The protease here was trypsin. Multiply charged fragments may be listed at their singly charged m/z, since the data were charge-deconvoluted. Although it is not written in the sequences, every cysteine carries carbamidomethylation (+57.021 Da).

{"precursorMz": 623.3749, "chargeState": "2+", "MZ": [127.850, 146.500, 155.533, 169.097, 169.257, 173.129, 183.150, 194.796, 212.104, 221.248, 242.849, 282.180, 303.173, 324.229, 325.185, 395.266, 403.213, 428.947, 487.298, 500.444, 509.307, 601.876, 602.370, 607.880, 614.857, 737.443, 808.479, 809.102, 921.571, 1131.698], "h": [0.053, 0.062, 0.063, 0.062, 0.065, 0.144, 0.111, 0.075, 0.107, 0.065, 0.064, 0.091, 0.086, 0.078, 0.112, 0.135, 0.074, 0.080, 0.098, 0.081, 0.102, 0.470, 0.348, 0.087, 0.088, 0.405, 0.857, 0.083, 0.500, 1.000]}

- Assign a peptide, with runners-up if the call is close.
  (+43.01)-APLLALHALGAR, 85%

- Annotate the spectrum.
  212.104,b2
303.173,y3
324.229,PLL internal
325.185,b3
395.266,PLLA internal
487.298,y5
509.307,b5
614.857,precursor-NH3++
737.443,y7
808.479,y8
921.571,y9
1131.698,y11

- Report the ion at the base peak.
  Identity of m/z 1131.698: y11 - the last 11 residues (PLLALHALGAR), charge 1+.

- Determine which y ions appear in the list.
  y3, y5, y7, y8, y9 and y11.